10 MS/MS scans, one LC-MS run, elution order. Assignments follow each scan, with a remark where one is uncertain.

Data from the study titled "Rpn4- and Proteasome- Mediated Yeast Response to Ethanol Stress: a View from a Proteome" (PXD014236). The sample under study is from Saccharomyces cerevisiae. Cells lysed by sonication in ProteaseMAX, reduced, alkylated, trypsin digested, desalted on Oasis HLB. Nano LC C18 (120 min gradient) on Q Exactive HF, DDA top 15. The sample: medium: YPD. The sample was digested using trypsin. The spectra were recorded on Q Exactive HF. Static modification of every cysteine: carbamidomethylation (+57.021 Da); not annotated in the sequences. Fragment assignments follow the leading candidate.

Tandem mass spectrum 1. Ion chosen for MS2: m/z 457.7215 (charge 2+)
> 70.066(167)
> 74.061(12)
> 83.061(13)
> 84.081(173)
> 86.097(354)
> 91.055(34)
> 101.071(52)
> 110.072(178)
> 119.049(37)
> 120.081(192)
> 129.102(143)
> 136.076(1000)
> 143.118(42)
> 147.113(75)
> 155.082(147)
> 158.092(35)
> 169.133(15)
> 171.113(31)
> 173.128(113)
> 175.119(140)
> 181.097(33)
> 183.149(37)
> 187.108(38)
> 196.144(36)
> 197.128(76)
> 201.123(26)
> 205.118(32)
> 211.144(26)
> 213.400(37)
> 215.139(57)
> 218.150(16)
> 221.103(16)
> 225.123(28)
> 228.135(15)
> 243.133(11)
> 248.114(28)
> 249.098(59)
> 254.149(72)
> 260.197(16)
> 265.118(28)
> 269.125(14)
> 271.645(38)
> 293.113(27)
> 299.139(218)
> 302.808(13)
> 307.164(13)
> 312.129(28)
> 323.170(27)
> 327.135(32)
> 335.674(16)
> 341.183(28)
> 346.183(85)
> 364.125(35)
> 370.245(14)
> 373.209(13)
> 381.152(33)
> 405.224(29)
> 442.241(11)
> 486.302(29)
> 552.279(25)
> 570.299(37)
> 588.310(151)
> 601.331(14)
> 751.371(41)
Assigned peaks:
175.119: y1
346.183: y3
588.310: y5
751.371: y6
327.135: b2
158.092: y1-17
442.241: y4-17
570.299: y5-18
299.139: a2
143.118: LG-28 internal
171.113: LG internal
215.139: EL-28 internal
225.123: EL-18 internal
243.133: EL internal
265.118: YE-28 internal
293.113: YE internal
86.097: L/I immonium
136.076: Y immonium
Likeliest peptide: YYELGNR
ID confidence: 0.25
Alternative assignments: anything else 0.75

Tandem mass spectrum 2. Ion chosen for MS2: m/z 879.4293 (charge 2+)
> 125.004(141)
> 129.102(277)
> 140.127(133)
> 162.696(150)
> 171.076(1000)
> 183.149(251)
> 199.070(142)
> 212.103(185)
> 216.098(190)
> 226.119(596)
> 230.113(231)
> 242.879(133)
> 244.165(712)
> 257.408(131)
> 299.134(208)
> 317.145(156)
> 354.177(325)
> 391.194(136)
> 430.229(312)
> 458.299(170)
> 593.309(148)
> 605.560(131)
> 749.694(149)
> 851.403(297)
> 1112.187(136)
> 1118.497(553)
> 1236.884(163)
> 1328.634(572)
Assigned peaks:
244.165: y2
1118.497: y10
430.229: b4
1328.634: b12
129.102: y1-18
299.134: SQT-18 internal
317.145: SQT internal
Likeliest peptide: ISQTPISNEQTEGEPK
ID confidence: 0.90

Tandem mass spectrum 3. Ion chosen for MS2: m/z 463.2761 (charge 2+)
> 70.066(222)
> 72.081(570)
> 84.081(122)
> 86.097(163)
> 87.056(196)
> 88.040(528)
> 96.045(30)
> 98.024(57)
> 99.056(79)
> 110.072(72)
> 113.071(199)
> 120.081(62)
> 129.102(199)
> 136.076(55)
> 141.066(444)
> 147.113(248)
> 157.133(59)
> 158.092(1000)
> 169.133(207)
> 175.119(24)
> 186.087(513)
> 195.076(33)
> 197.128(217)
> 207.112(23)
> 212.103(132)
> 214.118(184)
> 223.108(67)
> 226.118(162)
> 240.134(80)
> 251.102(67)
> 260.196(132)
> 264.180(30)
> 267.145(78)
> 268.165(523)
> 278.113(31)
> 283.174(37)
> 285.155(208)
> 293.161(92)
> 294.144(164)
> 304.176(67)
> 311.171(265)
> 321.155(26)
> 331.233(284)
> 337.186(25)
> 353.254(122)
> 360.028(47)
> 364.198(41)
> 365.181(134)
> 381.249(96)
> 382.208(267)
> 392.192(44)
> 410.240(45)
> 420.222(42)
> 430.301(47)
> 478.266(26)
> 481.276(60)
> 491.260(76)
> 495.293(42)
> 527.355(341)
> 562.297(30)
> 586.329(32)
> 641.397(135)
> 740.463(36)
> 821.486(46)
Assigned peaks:
147.113: y1
260.196: y2
331.233: y3
430.301: y4
527.355: y5
264.180: y5^2
641.397: y6
740.463: y7
186.087: b2
285.155: b3
129.102: y1-18
267.145: b3-18
87.056: a1
158.092: a2
169.133: PV-28 internal
197.128: PV internal
212.103: NP internal
214.118: VN internal
268.165: PVA internal
311.171: VNP internal
381.249: PVAI internal
382.208: AVNP internal
410.240: VNPV internal
70.066: P immonium
72.081: V immonium
84.081: K-17 immonium
86.097: L/I immonium
Likeliest peptide: NAVNPVAIK
ID confidence: 0.99

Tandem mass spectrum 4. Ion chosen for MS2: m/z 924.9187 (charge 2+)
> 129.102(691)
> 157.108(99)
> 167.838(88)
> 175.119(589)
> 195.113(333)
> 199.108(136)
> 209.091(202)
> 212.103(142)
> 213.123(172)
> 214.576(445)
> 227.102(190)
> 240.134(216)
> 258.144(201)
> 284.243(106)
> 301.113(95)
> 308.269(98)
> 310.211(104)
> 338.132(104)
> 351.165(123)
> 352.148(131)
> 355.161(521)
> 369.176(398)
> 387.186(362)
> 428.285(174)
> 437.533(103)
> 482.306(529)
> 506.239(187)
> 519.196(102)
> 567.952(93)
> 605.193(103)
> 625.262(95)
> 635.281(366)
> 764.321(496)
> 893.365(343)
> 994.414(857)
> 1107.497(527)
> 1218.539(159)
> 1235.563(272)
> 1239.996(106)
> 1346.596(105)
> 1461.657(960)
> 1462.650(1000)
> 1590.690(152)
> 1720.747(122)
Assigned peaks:
175.119: y1
506.239: y4
635.281: y5
764.321: y6
893.365: y7
994.414: y8
1107.497: y9
1235.563: y10
1461.657: y12
1590.690: y13
258.144: b2
387.186: b3
157.108: y1-18
1218.539: y10-17
1346.596: y11-18
240.134: b2-18
369.176: b3-18
199.108: EP-28 internal
209.091: EP-18 internal
227.102: EP internal
355.161: PEQ internal
1462.650: y12 isotope
Likeliest peptide: KEEPEQLTEEEMAER selected as M+1
ID confidence: 0.99

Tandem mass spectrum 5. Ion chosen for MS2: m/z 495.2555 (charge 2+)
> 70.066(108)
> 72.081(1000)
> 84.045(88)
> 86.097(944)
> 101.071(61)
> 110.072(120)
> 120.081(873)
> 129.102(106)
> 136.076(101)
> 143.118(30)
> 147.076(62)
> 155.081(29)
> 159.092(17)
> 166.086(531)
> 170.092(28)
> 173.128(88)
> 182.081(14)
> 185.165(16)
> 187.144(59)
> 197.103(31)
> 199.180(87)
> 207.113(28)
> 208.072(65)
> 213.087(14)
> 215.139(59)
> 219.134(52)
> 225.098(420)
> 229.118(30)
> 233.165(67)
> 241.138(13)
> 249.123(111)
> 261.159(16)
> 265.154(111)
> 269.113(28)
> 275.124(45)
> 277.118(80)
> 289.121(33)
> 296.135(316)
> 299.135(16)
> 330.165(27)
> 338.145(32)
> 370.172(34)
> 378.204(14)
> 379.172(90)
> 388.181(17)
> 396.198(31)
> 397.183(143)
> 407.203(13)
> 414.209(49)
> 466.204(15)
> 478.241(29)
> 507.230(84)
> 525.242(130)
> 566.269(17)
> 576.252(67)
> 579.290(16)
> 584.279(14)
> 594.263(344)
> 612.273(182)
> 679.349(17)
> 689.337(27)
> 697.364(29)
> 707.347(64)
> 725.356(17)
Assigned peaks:
166.086: y1
265.154: y2
225.098: b2
296.135: b3
397.183: b4
525.242: b5
612.273: b6
725.356: b7
379.172: b4-18
507.230: b5-18
594.263: b6-18
707.347: b7-18
197.103: a2
584.279: a6
697.364: a7
388.181: ATQS internal
72.081: V immonium
84.045: Q-17 immonium
86.097: L/I immonium
101.071: Q immonium
110.072: H immonium
120.081: F immonium
Likeliest peptide: SHATQSLVF
ID confidence: 0.99

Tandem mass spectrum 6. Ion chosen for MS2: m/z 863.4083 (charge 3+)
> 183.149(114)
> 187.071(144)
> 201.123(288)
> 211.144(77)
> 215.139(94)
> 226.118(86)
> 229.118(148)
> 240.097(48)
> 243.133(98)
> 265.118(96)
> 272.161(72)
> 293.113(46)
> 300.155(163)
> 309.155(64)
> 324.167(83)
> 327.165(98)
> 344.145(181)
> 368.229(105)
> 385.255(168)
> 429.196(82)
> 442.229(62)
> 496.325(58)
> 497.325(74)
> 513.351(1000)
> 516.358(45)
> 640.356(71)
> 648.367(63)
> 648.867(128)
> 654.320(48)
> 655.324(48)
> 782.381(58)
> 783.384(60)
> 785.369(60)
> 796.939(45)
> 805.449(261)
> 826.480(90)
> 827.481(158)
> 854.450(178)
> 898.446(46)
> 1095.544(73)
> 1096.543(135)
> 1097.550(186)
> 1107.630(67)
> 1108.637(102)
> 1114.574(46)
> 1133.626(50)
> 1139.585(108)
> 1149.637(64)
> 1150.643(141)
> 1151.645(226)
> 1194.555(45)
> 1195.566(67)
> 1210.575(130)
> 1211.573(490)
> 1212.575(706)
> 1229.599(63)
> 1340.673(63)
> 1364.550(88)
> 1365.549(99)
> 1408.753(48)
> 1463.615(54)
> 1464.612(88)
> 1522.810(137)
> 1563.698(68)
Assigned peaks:
1364.550: y12
1463.615: y13
229.118: b2
344.145: b3
201.123: a2
1365.549: y12 isotope
1464.612: y13 isotope
Likeliest peptide: DLDIQPQTIVVGGDNEYNHESSR selected as M+2
ID confidence: 0.60
Alternative assignments: anything else 0.40

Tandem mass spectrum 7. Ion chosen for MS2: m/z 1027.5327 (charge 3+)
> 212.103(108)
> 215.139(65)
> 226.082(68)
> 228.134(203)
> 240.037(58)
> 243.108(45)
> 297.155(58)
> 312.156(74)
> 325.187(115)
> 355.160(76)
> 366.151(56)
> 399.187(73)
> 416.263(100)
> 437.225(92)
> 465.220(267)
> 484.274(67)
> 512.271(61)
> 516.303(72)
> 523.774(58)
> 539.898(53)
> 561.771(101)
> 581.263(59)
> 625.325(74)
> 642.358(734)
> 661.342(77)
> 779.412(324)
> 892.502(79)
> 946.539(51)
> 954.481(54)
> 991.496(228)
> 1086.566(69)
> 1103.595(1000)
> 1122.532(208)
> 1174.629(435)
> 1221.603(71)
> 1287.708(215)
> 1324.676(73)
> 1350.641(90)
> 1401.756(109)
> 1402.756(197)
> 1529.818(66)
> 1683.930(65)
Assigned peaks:
416.263: y3
642.358: y5
779.412: y6
892.502: y7
1103.595: y9
1174.629: y10
1287.708: y11
1401.756: y12
1529.818: y13
465.220: b5
661.342: b7
991.496: b10
1122.532: b11
561.771: b11^2
1221.603: b12
1350.641: b13
625.325: y5-17
1086.566: y9-17
437.225: a5
212.103: PN internal
228.134: VQ internal
243.108: QN internal
325.187: PNL internal
355.160: PEQ internal
366.151: NGGH internal
1402.756: y12 isotope
Likeliest peptide: VNGGHPVTTQMVETVQNLAPNLHPEQIR selected as M+1
ID confidence: 0.99

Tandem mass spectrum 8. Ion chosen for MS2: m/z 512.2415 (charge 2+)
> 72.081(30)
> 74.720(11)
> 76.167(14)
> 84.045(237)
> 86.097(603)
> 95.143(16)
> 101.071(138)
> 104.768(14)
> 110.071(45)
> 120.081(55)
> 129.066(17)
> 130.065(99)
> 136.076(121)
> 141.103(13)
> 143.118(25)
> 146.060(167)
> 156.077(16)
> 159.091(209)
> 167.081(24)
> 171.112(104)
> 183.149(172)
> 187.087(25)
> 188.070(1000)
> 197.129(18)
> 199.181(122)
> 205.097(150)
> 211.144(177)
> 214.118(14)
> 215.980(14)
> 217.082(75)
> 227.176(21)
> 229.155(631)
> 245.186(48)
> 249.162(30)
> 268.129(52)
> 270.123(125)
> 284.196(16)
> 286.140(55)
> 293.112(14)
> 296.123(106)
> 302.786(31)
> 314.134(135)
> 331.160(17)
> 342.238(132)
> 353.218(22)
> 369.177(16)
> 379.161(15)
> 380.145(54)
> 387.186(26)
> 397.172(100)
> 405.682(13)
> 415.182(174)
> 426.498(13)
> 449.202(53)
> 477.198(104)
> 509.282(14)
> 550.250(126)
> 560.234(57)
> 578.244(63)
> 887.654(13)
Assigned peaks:
205.097: y1
286.140: b3
415.182: b4
578.244: b5
187.087: y1-18
268.129: b3-18
397.172: b4-18
560.234: b5-18
171.112: a2
387.186: a4
550.250: a5
296.123: PSE-18 internal
314.134: PSE internal
380.145: SEY internal
477.198: PSEY internal
84.045: E-18 immonium
86.097: L/I immonium
101.071: Q immonium
136.076: Y immonium
159.091: W immonium
Likeliest peptide: TPSEYIQW
ID confidence: 0.75
Alternative assignments: anything else 0.25

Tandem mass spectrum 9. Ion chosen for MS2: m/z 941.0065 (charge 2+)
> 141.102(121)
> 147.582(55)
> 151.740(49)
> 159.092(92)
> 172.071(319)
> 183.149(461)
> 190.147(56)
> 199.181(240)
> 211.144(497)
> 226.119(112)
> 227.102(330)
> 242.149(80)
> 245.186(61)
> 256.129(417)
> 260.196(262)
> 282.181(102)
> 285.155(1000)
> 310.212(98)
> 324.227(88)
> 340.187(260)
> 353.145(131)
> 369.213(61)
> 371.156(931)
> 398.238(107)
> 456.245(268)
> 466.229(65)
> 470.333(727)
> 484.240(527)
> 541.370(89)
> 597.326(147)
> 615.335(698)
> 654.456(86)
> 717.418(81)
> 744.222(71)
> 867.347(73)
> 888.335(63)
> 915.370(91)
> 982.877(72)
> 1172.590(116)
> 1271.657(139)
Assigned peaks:
260.196: y2
470.333: y4
541.370: y5
654.456: y6
172.071: b2
285.155: b3
398.238: b4
282.181: LAP internal
324.227: PII internal
159.092: W immonium
Likeliest peptide: NGILVGQEDWDLAPIIK
ID confidence: 0.90

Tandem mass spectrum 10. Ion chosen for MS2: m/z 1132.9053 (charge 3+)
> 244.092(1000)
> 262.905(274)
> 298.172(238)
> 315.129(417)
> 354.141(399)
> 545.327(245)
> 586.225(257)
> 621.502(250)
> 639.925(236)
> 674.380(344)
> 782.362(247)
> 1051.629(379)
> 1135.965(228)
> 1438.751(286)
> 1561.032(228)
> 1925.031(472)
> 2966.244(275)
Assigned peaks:
545.327: y5
244.092: b2
315.129: b3
782.362: b14^2
Likeliest peptide: NEAVDATHLAEFHQVEGVLADYNITLGDLIK selected as M+1
ID confidence: 0.40
Alternative assignments: NEAVDATHLAEFHQVEGVLADYN[+0.9840]ITLGDLIK 0.15; anything else 0.45
The 1 Da shift has two readings: isotope or deamidation.